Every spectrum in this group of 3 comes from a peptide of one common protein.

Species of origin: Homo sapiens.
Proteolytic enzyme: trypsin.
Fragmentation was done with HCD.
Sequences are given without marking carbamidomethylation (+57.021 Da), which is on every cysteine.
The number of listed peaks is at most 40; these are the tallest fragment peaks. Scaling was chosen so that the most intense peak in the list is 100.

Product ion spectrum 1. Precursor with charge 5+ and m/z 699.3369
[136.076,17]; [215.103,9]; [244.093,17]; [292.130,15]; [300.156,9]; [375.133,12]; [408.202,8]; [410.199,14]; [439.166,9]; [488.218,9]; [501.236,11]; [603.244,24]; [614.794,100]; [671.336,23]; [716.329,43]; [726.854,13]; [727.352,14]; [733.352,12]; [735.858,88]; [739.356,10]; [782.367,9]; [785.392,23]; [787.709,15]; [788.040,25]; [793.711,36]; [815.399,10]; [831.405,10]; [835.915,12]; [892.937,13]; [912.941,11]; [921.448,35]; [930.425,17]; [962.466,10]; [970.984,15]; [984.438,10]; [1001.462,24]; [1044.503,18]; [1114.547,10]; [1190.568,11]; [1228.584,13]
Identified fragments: [(614.794, "y10++"), (735.858, "y12++"), (716.329, "b6"), (793.711, "y20+++"), (921.448, "y16++"), (603.244, "b5"), (1001.462, "b9"), (671.336, "y11++"), (785.392, "y13++"), (1044.503, "y18++"), (244.093, "b2"), (136.076, "Imm-Y"), (930.425, "b8"), (292.130, "internal YQ"), (970.984, "y17++"), (410.199, "y10+++"), (727.352, "y12-NH3++"), (892.937, "y15++"), (1228.584, "y10"), (726.854, "y12-H2O++"), (375.133, "b3"), (835.915, "y14++"), (912.941, "y16-NH3++"), (815.399, "b7"), (984.438, "b9-NH3"), (1114.547, "b10"), (739.356, "y19+++"), (962.466, "y17-NH3++"), (831.405, "y21+++"), (215.103, "internal VD"), (300.156, "internal DAI"), (439.166, "internal YQM(+15.99)"), (488.218, "b4")]
First choice: NEMLDIVDAIYQM(+15.99)VGNTVELPEEENTPEKR [near certain]

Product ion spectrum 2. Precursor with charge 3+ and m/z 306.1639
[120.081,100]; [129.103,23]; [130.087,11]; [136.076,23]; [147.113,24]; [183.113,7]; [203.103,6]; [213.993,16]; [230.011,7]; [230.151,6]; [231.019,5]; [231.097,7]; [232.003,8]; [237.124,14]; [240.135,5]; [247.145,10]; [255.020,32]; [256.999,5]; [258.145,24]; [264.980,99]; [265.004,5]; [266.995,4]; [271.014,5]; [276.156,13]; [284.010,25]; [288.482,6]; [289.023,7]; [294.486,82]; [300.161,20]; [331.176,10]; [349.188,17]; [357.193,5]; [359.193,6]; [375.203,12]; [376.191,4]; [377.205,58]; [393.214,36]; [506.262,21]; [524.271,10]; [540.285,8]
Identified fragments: [(120.081, "Imm-F"), (377.205, "y3"), (393.214, "b3"), (147.113, "y1"), (258.145, "y2-H2O"), (136.076, "Imm-Y"), (129.103, "y1-H2O"), (506.262, "y4-H2O"), (300.161, "parent-H2O+++"), (276.156, "y2"), (375.203, "b3-H2O"), (130.087, "y1-NH3"), (524.271, "y4"), (540.285, "b4"), (231.097, "internal TE"), (359.193, "y3-H2O"), (230.151, "b2"), (203.103, "internal TE-CO"), (376.191, "b3-NH3")]
First choice: KTYFTEK [near certain]

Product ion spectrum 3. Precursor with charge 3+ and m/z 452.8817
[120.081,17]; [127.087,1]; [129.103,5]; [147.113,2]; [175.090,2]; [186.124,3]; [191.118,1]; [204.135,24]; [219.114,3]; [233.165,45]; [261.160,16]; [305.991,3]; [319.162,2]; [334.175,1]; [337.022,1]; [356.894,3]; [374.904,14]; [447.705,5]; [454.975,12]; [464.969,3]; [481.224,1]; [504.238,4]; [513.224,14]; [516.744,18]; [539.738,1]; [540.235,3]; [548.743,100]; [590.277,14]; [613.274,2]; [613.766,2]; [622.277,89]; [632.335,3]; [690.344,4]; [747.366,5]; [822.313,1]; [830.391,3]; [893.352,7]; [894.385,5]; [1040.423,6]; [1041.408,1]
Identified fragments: [(548.743, "y10++"), (622.277, "y11++"), (233.165, "a2"), (204.135, "y2"), (516.744, "y10-CH4SO++"), (120.081, "Imm-F"), (261.160, "b2"), (590.277, "y11-CH4SO++"), (513.224, "y9++"), (447.705, "y8++"), (129.103, "y1-H2O"), (747.366, "y7"), (504.238, "y5"), (219.114, "internal FA"), (632.335, "y6"), (540.235, "y10-NH3++"), (186.124, "y2-H2O"), (319.162, "y3"), (613.274, "y11-H2O++"), (613.766, "y11-NH3++"), (147.113, "y1"), (539.738, "y10-H2O++"), (481.224, "y9-CH4SO++"), (191.118, "internal FA-CO")]
First choice: IFAMM(+15.99)DKNADGK [near certain]

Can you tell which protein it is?
Neuronal calcium sensor 1 (NCS1, P62166).

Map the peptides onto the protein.
KTYFTEK (19-25), NEMLDIVDAIYQMVGNTVELPEEENTPEKR (119-148), IFAMMDKNADGK (152-163).

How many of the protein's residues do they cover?
The peptides include 49 of the 190 residues of the protein (26%).